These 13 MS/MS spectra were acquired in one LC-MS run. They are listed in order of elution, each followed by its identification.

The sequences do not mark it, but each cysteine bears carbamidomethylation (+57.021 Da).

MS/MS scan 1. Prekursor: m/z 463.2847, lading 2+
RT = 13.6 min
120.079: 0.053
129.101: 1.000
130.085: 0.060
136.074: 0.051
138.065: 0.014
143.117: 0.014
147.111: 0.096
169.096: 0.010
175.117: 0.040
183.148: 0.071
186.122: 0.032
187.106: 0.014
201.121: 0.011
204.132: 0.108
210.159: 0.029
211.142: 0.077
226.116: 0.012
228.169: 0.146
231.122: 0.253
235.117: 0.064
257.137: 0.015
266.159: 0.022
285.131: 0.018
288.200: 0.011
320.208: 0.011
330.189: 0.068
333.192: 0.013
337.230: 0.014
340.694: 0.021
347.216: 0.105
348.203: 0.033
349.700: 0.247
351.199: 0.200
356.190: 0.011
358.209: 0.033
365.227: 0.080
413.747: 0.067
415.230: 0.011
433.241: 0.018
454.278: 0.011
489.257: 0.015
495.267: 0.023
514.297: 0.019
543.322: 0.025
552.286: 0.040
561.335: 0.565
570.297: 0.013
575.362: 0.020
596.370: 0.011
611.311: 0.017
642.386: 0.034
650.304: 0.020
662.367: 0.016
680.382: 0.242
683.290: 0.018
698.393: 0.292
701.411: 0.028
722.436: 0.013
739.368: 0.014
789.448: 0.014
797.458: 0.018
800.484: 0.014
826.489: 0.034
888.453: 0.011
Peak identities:
147.111 y(1) +K
204.132 y(2) +G
351.199 y(3) +F
561.335 y(5) +PI
698.393 y(6) +H
349.700 y(6)++
826.489 y(7) +K
413.747 y(7)++
228.169 b(2) +VK
365.227 b(3) +H
575.362 b(5) +PI
129.101 y(1)-H2O
130.085 y(1)-NH3
186.122 y(2)-H2O
187.106 y(2)-NH3
333.192 y(3)-H2O
210.159 b(2)-H2O
211.142 b(2)-NH3
347.216 b(3)-H2O
348.203 b(3)-NH3
337.230 a(3)
454.278 precursor-H2O++
235.117 int. HP
266.159 int. KH
358.209 int. PIF
415.230 int. PIFG
495.267 int. HPIF
120.079 Imm-F
Suggested sequence: VKHPIFGK - confident

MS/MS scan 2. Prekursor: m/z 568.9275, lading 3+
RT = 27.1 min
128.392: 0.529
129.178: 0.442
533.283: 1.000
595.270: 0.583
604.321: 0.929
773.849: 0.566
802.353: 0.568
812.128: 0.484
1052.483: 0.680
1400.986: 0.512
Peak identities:
533.283 y(5)
604.321 y(6) +A
1052.483 y(10)
595.270 y(11)++ +H
773.849 y(14)++ +DEI
802.353 y(15)++ +G
Suggested sequence: TGDEIHTSMEAGAMVR - fairly confident

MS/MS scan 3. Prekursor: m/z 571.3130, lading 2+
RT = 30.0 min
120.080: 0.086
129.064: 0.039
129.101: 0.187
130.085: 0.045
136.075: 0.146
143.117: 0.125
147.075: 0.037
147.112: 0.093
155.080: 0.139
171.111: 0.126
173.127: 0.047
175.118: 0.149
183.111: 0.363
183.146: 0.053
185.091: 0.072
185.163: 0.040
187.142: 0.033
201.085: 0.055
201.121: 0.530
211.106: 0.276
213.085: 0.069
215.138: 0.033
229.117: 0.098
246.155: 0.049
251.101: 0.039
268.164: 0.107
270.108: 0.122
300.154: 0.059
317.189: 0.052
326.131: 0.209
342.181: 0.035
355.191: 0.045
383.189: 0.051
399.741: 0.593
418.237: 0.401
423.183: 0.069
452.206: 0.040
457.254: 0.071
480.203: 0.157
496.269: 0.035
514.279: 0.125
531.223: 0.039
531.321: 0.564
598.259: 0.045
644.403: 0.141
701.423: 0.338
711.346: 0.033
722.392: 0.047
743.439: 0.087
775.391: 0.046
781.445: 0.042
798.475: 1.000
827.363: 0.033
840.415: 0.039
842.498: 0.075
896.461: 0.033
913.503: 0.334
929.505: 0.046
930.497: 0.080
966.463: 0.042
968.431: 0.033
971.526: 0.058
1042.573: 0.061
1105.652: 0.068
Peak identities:
175.118 y(1) +R
246.155 y(2) +A
317.189 y(3) +A
418.237 y(4) +T
531.321 y(5) +I
644.403 y(6) +L
701.423 y(7) +G
798.475 y(8) +P
399.741 y(8)++
913.503 y(9) +D
457.254 y(9)++
229.117 b(2) +EV
896.461 b(9)
781.445 y(8)-NH3
211.106 b(2)-H2O
326.131 b(3)-H2O
423.183 b(4)-H2O
480.203 b(5)-H2O
201.121 a(2)
143.117 int. GL-CO
155.080 int. PG
171.111 int. GL
185.091 int. DP-CO
187.142 int. IT-CO
213.085 int. DP
215.138 int. IT
268.164 int. PGL
270.108 int. DPG
383.189 int. DPGL
Suggested sequence: EVDPGLITAAR - confident

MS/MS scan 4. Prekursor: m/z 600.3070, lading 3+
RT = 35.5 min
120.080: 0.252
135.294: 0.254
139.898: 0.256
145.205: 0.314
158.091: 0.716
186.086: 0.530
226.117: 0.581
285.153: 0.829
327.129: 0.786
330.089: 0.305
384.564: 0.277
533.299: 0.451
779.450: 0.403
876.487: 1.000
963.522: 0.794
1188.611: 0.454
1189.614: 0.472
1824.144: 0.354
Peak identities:
533.299 y(5)
876.487 y(8) +PFV
963.522 y(9) +S
186.086 b(2) +NA
285.153 b(3) +V
158.091 a(2)
226.117 int. PQ
327.129 int. PND
120.080 Imm-F
Suggested sequence: NAVPNDPQSPFVTSGLR - fairly confident

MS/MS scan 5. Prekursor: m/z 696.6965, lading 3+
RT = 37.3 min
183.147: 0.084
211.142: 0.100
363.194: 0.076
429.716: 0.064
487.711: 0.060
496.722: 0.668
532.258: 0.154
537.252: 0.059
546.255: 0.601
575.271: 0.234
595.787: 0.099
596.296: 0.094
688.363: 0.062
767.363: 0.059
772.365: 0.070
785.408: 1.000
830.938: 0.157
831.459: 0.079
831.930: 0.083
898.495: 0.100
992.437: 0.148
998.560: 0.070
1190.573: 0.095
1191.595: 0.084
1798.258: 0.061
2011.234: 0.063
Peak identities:
363.194 y(3) +TSR
575.271 y(5) +PD
688.363 y(6) +I
785.408 y(7) +P
898.495 y(8) +I
992.437 b(8)
496.722 b(8)++
546.255 b(9)++ +V
1190.573 b(10) +V
595.787 b(10)++
487.711 b(8)-H2O++
537.252 b(9)-H2O++
183.147 int. IP-CO
211.142 int. IP
Suggested sequence: ERPEHDIDVVIPIPDTSR - fairly confident

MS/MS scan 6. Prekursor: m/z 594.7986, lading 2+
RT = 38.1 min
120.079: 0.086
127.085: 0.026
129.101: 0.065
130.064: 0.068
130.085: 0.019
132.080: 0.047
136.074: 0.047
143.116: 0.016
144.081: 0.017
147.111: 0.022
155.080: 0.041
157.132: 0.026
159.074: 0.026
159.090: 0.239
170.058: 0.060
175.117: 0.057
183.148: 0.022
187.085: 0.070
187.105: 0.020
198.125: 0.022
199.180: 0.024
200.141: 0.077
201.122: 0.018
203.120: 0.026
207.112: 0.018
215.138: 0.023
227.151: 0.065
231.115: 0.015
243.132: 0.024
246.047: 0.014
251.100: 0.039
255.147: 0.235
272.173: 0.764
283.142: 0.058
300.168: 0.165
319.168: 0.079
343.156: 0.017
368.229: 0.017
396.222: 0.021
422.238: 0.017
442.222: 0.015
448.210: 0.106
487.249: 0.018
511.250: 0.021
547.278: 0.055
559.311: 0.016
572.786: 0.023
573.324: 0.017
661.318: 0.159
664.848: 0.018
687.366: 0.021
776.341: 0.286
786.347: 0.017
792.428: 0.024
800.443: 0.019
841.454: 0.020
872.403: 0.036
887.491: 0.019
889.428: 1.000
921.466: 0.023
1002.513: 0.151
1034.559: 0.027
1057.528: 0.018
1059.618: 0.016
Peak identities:
175.117 y(1) +R
319.168 y(3) +GS
448.210 y(4) +E
547.278 y(5) +V
661.318 y(6) +N
776.341 y(7) +D
889.428 y(8) +L
1002.513 y(9) +I
300.168 b(2) +WI
872.403 y(8)-NH3
272.173 a(2)
343.156 int. LDN
442.222 int. LDNV
159.090 Imm-W
Suggested sequence: WILDNVEGSR - fairly confident

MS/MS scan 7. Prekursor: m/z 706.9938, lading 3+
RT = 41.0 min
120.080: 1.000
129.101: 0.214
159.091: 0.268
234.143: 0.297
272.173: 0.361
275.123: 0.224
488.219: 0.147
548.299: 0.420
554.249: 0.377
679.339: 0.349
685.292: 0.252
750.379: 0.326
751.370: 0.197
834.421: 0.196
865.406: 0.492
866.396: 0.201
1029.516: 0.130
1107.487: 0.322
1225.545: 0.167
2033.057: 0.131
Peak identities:
234.143 y(2) +SK
548.299 y(5) +TNV
679.339 y(6) +M
750.379 y(7) +A
865.406 y(8) +D
1107.487 b(9)
554.249 b(9)++
685.292 b(11)++ +FD
129.101 y(1)-H2O
272.173 a(2)
275.123 int. HH
120.080 Imm-F
159.091 Imm-W
Suggested sequence: WIHHFGVDDFDAMTNVSK - fairly confident

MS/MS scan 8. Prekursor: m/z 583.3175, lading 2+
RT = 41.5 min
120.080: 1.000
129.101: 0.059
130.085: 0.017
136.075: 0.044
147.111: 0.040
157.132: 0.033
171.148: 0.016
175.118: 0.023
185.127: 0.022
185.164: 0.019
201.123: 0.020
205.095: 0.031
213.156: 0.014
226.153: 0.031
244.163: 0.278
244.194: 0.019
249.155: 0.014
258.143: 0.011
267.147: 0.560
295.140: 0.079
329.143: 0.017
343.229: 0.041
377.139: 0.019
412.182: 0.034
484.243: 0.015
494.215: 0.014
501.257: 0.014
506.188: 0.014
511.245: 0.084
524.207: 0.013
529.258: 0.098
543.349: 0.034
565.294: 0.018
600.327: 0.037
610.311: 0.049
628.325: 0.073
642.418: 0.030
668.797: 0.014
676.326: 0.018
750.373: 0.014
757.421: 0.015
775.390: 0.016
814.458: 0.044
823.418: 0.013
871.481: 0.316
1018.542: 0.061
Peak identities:
147.111 y(1) +K
244.163 y(2) +P
343.229 y(3) +V
543.349 y(5) +SL
642.418 y(6) +V
814.458 y(8) +GD
871.481 y(9) +G
1018.542 y(10) +F
295.140 b(2) +FF
524.207 b(5) +GGD
129.101 y(1)-H2O
130.085 y(1)-NH3
226.153 y(2)-H2O
501.257 y(10)-NH3++
506.188 b(5)-H2O
267.147 a(2)
185.164 int. LV-CO
201.123 int. SL
205.095 int. FG
213.156 int. LV
329.143 int. GGDV
377.139 int. FGGD
120.080 Imm-F
Suggested sequence: FFGGDVSLVPK - confident

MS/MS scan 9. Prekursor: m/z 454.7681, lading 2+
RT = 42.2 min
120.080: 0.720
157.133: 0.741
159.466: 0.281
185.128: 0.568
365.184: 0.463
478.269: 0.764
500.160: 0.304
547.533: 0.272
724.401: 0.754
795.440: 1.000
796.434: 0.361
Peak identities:
365.184 y(3) +SMK
478.269 y(4) +L
724.401 y(6) +FV
795.440 y(7) +A
185.128 b(2) +IA
157.133 a(2)
120.080 Imm-F
Suggested sequence: IAFVLSMK - confident

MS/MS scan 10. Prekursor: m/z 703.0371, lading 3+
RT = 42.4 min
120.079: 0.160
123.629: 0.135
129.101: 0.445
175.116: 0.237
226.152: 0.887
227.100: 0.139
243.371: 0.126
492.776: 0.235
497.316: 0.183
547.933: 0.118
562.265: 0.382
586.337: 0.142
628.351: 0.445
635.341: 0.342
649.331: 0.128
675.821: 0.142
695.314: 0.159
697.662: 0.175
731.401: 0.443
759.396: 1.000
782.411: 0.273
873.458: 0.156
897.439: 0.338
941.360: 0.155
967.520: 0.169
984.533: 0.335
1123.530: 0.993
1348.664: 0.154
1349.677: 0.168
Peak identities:
175.116 y(1) +R
635.341 y(5)
782.411 y(6) +F
897.439 y(7) +D
1123.530 y(9) +PE
562.265 y(9)++
1348.664 y(11) +PK
497.316 b(5)
628.351 b(6) +M
759.396 b(7) +M
984.533 b(9) +PK
492.776 b(9)++
967.520 b(9)-NH3
731.401 a(7)
226.152 int. PK
227.100 int. PE
120.079 Imm-F
1349.677 y(11) iso1
Suggested sequence: RGVLAMMPKPEDFPYTVR - fairly confident

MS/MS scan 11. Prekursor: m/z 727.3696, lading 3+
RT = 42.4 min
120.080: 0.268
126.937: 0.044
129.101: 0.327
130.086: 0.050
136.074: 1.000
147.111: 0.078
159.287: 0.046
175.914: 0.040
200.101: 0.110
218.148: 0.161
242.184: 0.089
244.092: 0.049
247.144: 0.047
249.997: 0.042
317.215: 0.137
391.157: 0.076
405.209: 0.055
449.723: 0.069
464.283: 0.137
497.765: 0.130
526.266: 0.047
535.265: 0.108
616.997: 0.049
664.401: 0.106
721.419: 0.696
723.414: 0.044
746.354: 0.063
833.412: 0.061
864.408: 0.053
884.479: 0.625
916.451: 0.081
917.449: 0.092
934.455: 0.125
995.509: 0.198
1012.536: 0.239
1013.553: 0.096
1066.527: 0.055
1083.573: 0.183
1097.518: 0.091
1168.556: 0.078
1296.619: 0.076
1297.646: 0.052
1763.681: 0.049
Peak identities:
147.111 y(1) +K
218.148 y(2) +A
317.215 y(3) +V
464.283 y(4) +F
664.401 y(6) +SL
721.419 y(7) +G
884.479 y(8) +Y
1012.536 y(9) +Q
1083.573 y(10) +A
242.184 b(2) +LK
833.412 b(8)
934.455 b(9) +T
1097.518 b(10) +Y
1168.556 b(11) +A
1296.619 b(12) +Q
129.101 y(1)-H2O
130.086 y(1)-NH3
995.509 y(9)-NH3
497.765 y(9)-H2O++
916.451 b(9)-H2O
200.101 int. AQ
244.092 int. NE
247.144 int. FV
391.157 int. NEF
405.209 int. GSLF
120.080 Imm-F
136.074 Imm-Y
917.449 b(9)-H2O iso1
Suggested sequence: LKNEFGGSTYAQYGSLFVAK - confident

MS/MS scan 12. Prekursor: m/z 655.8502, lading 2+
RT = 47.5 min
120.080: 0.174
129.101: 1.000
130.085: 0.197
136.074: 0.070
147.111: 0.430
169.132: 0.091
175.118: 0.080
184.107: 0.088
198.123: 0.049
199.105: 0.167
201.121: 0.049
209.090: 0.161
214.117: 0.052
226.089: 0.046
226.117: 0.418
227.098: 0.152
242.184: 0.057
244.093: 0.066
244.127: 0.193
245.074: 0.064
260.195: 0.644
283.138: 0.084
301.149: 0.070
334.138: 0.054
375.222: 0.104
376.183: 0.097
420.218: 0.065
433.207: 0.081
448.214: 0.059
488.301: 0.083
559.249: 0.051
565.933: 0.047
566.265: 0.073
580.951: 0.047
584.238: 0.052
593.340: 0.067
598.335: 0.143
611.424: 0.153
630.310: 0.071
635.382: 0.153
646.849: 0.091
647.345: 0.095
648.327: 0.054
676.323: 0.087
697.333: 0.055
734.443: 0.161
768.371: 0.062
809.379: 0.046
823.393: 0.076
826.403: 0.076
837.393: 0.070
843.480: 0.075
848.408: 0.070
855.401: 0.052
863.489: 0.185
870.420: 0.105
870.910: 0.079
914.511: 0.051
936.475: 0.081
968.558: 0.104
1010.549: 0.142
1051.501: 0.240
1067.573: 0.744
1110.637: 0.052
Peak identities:
147.111 y(1) +K
260.195 y(2) +L
375.222 y(3) +D
488.301 y(4) +L
635.382 y(5) +F
734.443 y(6) +V
863.489 y(7) +E
1010.549 y(8) +F
1067.573 y(9) +G
598.335 y(10)++ +K
244.127 b(2) +DK
301.149 b(3) +G
448.214 b(4) +F
676.323 b(6) +EV
823.393 b(7) +F
936.475 b(8) +L
1051.501 b(9) +D
129.101 y(1)-H2O
130.085 y(1)-NH3
242.184 y(2)-H2O
226.117 b(2)-H2O
227.098 b(2)-NH3
283.138 b(3)-H2O
559.249 b(5)-H2O
420.218 a(4)
648.327 a(6)
646.849 precursor-H2O++
647.345 precursor-NH3++
334.138 int. GFE
376.183 int. FEV
433.207 int. GFEV
120.080 Imm-F
Suggested sequence: DKGFEVFLDLK - confident
Likely co-fragmented peptide: M(ox)GHIELASPVAHIWFLK, charge 3, m/z 655.68; its peaks: y(4) 593.340, b(6) 697.333, y(6) 843.480, b(8) 855.401, y(9) 1110.637

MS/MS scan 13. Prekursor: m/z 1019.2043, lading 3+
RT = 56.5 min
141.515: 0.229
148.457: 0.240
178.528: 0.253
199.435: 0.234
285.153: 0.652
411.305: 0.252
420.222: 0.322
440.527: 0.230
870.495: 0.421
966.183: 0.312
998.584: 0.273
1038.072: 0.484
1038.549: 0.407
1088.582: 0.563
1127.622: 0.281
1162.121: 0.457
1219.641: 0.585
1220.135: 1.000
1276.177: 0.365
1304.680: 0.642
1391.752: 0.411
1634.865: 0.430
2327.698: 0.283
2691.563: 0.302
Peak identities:
870.495 y(8)
998.584 y(9) +K
1127.622 y(10) +E
1391.752 y(12) +TY
1038.072 y(19)++
1088.582 y(20)++ +T
1162.121 y(21)++ +F
1219.641 y(22)++ +D
1276.177 y(23)++ +L
1304.680 y(24)++ +G
285.153 b(3) +GLN
1220.135 y(22)++ iso1
Suggested sequence: GLNYGLDFTGGTLIELTYEKPADVTLVR - fairly confident

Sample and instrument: Protease for the digest: trypsin. Instrument: Orbitrap Exploris 480 (fragmentation by HCD).